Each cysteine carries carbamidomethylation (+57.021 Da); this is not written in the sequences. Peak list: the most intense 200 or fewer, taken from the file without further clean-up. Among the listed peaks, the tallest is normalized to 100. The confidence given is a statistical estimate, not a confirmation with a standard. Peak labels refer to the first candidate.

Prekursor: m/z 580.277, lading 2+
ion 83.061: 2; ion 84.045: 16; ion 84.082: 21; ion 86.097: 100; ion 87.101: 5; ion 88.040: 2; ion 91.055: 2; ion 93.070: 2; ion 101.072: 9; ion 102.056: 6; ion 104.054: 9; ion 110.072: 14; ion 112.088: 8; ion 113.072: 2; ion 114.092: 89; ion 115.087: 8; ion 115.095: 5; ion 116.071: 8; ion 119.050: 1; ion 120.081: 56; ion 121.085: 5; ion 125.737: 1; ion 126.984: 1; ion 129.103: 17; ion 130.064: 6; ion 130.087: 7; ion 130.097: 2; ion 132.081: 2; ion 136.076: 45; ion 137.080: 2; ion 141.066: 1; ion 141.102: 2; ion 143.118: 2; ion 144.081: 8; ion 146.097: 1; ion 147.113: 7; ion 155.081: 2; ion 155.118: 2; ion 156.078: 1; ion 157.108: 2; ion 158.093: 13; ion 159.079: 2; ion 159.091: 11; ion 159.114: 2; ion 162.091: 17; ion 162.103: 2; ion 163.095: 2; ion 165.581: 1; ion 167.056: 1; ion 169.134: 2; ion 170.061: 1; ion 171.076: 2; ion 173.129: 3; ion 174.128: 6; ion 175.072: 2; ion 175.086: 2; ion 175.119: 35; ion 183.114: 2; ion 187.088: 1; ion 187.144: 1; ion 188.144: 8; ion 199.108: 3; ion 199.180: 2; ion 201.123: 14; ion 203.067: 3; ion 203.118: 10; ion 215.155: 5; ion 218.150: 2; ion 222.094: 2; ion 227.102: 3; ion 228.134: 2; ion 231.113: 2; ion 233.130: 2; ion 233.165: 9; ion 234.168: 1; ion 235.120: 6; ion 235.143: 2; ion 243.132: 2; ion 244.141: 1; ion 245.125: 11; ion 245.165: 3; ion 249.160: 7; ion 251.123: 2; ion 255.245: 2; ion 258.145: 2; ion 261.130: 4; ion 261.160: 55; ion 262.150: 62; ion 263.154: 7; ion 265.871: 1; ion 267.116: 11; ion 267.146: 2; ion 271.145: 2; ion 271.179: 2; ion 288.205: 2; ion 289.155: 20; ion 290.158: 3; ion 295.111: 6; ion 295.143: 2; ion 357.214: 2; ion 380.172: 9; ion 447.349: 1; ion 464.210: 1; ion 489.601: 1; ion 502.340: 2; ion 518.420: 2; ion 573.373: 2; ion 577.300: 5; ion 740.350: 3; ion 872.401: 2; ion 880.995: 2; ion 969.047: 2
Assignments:
175.119 y1 +R
262.150 y2 +S
464.210 y4 +SD
577.300 y5 +L
740.350 y6 +Y
289.155 b2 +(ac)-VF
157.108 y1-H2O
158.093 y1-NH3
244.141 y2-H2O
245.125 y2-NH3
271.145 b2-H2O
114.092 a1
261.160 a2
173.129 int LS-CO
175.072 int SD-CO
183.114 int LS-H2O
201.123 int LS
203.067 int SD
267.116 int MY-CO
295.111 int MY
86.097 immonium L/I
88.040 immonium D
104.054 immonium M
112.088 immonium R-NH3
120.081 immonium F
136.076 immonium Y
87.101 immonium L/I 13C
115.095 a1 13C
121.085 immonium F 13C
137.080 immonium Y 13C
263.154 y2 13C
290.158 b2 13C
Likeliest peptide: (ac)-VFMYLSDSR, 0.99
Share of listed intensity explained: 65%
Cleavages seen: 6 of 8
Observed mass: 1158.539 Da

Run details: Material from Homo sapiens was analysed. Recorded for this sample: material: urinary exosomes. The proteins had been digested by trypsin. MS/MS fragmentation: HCD.